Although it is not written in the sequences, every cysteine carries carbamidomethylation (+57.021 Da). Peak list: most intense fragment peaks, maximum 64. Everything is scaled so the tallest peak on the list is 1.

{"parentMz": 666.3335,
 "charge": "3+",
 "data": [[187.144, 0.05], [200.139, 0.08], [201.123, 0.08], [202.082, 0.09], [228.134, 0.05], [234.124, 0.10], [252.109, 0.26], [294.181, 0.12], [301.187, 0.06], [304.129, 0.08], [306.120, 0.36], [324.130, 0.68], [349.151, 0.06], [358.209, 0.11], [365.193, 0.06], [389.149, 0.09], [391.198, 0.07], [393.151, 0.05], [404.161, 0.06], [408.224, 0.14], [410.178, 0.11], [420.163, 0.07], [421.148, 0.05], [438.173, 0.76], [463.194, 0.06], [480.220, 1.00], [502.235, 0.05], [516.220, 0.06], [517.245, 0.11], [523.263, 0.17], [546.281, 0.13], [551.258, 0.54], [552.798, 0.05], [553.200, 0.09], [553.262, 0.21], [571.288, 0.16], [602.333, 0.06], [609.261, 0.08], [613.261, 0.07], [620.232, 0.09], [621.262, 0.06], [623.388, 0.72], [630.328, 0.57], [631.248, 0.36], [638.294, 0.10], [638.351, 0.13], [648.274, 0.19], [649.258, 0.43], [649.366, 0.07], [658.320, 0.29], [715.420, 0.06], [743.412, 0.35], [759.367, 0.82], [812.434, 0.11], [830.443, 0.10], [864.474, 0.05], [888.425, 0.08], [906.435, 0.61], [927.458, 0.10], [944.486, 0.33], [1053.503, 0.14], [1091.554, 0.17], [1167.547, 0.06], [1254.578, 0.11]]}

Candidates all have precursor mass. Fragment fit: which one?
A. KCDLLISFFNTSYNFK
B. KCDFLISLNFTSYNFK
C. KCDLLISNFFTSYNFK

Answer C: KCDLLISNFFTSYNFK.

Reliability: 0.99
Fragment ions:
y2	294.181
y3	408.224
y4	571.288
y5	658.320
y6	759.367
y7	906.435
y8	1053.503
y9	1167.547
y10	1254.578
b3	404.161
b4	517.245
b5	630.328
b6	743.412
b7	830.443
b8	944.486
b9	1091.554
b9^2+	546.281
y3-NH3	391.198
y7-H2O	888.425
b7-H2O	812.434
b8-NH3	927.458
a5	602.333
a6	715.420
int(SNF)	349.151
int(CDL)	389.149
int(CDLL)	502.235